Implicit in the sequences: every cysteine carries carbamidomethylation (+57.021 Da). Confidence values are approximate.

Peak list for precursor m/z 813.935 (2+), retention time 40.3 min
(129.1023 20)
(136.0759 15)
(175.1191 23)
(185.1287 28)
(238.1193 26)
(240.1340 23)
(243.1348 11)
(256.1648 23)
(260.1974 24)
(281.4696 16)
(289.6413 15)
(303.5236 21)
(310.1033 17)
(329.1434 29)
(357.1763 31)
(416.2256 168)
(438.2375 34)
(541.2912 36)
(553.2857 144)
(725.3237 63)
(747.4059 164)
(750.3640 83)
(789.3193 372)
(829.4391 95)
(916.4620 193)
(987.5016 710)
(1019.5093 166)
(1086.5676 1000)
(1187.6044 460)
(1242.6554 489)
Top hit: IAAEGVVASYIHPGSR (0.99)
Modifications: none | Formula: C72H115N21O22 | Calculated monoisotopic mass: 1625.8526 Da | Share of listed intensity explained: 66% | Cleavages seen: 10 of 15 | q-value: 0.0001 | Order taken from the database: I1-A2, G5-V6, Y10-I11, P13-S15
Peak annotations: 1086.5676 y10; 987.5016 y9; 1242.6554 y12; 916.4620 y8; 416.2256 y4; 553.2857 y5; 829.4391 y7; 541.2912 b6; 357.1763 AEGV internal; 329.1434 AAEG internal; 185.1287 b2; 175.1191 y1; 256.1648 b3; 136.0759 Y immonium

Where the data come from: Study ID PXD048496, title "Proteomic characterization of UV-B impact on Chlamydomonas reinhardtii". The sample is from Chlamydomonas reinhardtii. Sample conditions: material: cells, membrane-enriched pellet; treatment: control (UV-B blocked); time: 16 h; medium: High Salt Medium. Protein digestion was performed with trypsin. The mass spectrometer was Q Exactive HF.